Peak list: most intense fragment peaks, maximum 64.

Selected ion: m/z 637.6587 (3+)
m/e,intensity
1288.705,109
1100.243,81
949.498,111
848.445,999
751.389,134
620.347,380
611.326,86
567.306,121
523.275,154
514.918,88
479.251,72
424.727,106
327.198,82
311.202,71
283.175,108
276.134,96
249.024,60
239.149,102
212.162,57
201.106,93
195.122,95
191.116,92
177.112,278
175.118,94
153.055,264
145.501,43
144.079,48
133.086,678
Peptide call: AFGMLAGGSGITPMFQVAR (confidence 90%)
Calculated mass: 1909.9543 Da
Error: +0.0 ppm
Explained intensity: 48%
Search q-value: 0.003
Neutral mass: 1909.954 Da
Marked peaks: 175.118 [y1], 191.116 [a2], 201.106 [b2-H2O], 276.134 [b3], 424.727 [y7++], 523.275 [y9-NH3++], 620.347 [y5], 751.389 [y6], 848.445 [y7], 949.498 [y8]

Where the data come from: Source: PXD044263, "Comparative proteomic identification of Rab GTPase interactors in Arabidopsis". Derived from Arabidopsis thaliana. The sample: strain: Col-0; material: roots; treatment: naphthyl acetic acid; dose: 5 µM; time: 3 days after treatment (17 days growth); medium: 0.3x Murashige and Skoog, 1% sucrose, liquid; extract: anti-GFP co-immunoprecipitation of crosslinked microsomes. Digested with trypsin. Mass spectrometer used: Q Exactive.